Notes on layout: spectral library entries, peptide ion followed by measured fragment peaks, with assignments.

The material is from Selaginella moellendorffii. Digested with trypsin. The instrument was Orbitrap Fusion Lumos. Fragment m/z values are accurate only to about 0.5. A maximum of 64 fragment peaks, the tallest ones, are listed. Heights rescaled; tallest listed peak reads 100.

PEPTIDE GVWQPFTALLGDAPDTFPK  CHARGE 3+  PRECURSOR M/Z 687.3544
• 315.1, 12
• 471.3, 26 (b(4))
• 530.7, 12
• 548.6, 9
• 557.5, 25 (b(10)²⁺)
• 579.5, 12
• 586.0, 18 (b(11)²⁺)
• 605.9, 9
• 607.6, 8 (y(5))
• 623.0, 17 (y(12)²⁺)
• 627.7, 10
• 633.2, 14
• 643.5, 25 (b(12)²⁺)
• 644.5, 9
• 651.3, 15
• 652.7, 9
• 655.4, 11
• 658.3, 10
• 660.8, 17
• 663.9, 11
• 665.9, 21
• 669.4, 45
• 670.4, 20
• 671.8, 10
• 675.1, 41
• 676.0, 25
• 677.2, 10
• 678.3, 38
• 679.2, 10
• 704.5, 61 (y(6))
• 705.6, 19 (y(6) iso1)
• 716.6, 8
• 750.6, 8
• 751.5, 9
• 775.6, 12 (y(7))
• 783.8, 9
• 795.7, 60 (y(15)²⁺)
• 796.5, 16
• 800.0, 13
• 815.7, 14
• 816.7, 11
• 817.6, 8
• 856.8, 10
• 857.8, 10
• 859.7, 9 (y(16)²⁺ or a(8))
• 886.7, 17
• 887.7, 13
• 890.7, 28 (y(8))
• 900.4, 25
• 903.5, 10
• 904.7, 9
• 908.5, 8
• 913.7, 11
• 929.6, 11
• 930.6, 14
• 931.5, 8
• 947.7, 100 (y(9))
• 948.6, 35 (y(9) iso1)
• 949.6, 10
• 959.8, 9
• 961.8, 9
• 1000.7, 37 (b(9))
• 1001.9, 14 (b(9) iso1)
• 1060.8, 9 (y(10))
Confidence: high, 99%

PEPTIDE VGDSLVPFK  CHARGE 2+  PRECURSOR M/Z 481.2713
• 197.1, 3
• 225.2, 4
• 243.2, 6
• 272.2, 4 (b(3))
• 346.1, 10 (y(6)²⁺)
• 346.9, 2
• 355.2, 3
• 360.9, 65
• 375.1, 9
• 375.9, 10
• 381.1, 3
• 391.3, 44 (y(3))
• 392.4, 9 (y(3) iso1)
• 396.7, 3
• 431.4, 2
• 445.4, 2
• 449.6, 4
• 457.9, 4
• 459.7, 4
• 460.4, 3
• 463.2, 19
• 464.0, 4
• 466.4, 5
• 469.7, 9
• 471.3, 8
• 472.6, 100 (prec-H2O²⁺)
• 473.6, 3
• 474.7, 6
• 475.4, 4
• 490.5, 17 (y(4))
• 520.5, 4
• 522.5, 5
• 533.2, 3
• 543.5, 2
• 553.4, 9 (b(6)-H2O)
• 554.5, 3 (b(6)-H2O iso1)
• 556.3, 5
• 562.4, 4
• 571.5, 26 (b(6))
• 572.3, 5 (b(6) iso1)
• 578.4, 2
• 584.6, 11
• 589.8, 4
• 603.6, 7 (y(5))
• 607.6, 9
• 628.6, 5
• 644.7, 2
• 690.5, 15 (y(6))
• 691.5, 9
• 692.5, 4
• 719.9, 3
• 720.6, 50
• 721.4, 4
• 722.3, 3
• 748.6, 5
• 749.7, 8
• 750.5, 4
• 791.8, 3
• 792.6, 2
• 805.7, 18 (y(7))
• 806.7, 8 (y(7) iso1)
• 815.6, 3 (b(8))
• 862.7, 18 (y(8))
• 863.8, 4 (y(8) iso1)
Confidence: high, 99%

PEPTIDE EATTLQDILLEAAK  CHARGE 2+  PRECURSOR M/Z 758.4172
• 289.3, 5 (y(3))
• 349.2, 4
• 367.3, 8
• 385.3, 5 (b(4)-H2O)
• 418.4, 15 (y(4))
• 452.4, 3
• 470.5, 3
• 480.4, 19
• 481.4, 3
• 498.4, 16 (b(5)-H2O)
• 516.4, 7 (b(5))
• 531.5, 20 (y(5))
• 608.3, 6
• 626.5, 6 (b(6)-H2O)
• 627.6, 3
• 640.7, 3
• 644.6, 30 (b(6) or y(6))
• 645.7, 6
• 649.6, 8
• 658.7, 24 (y(12)²⁺)
• 686.6, 3
• 697.4, 3
• 723.6, 3
• 726.7, 3
• 727.7, 4
• 731.8, 10
• 739.8, 6
• 740.8, 42
• 741.6, 9
• 746.9, 3
• 748.8, 5
• 749.7, 18 (prec-H2O²⁺)
• 836.7, 3
• 854.6, 11 (b(8)-H2O)
• 855.7, 5
• 872.7, 48 (y(8))
• 873.7, 14 (y(8) iso1)
• 878.9, 3
• 907.2, 3
• 949.7, 3
• 967.7, 13 (b(9)-H2O)
• 968.7, 6
• 982.7, 3 (y(9)-H2O)
• 983.7, 6 (y(9)-NH3)
• 985.7, 7 (b(9))
• 989.2, 4
• 1000.8, 100 (y(9))
• 1001.7, 35 (y(9) iso1)
• 1002.6, 4
• 1045.9, 3
• 1080.8, 10 (b(10)-H2O)
• 1081.8, 4
• 1098.9, 8 (b(10))
• 1099.9, 4 (b(10) iso1)
• 1113.9, 28 (y(10))
• 1114.9, 11 (y(10) iso1)
• 1209.9, 5 (b(11)-H2O)
• 1215.0, 15 (y(11))
• 1215.9, 6 (y(11) iso1)
• 1227.9, 6 (b(11))
• 1281.0, 3 (b(12)-H2O)
• 1299.0, 4
• 1316.1, 7 (y(12))
• 1370.0, 3
Confidence: high, 99%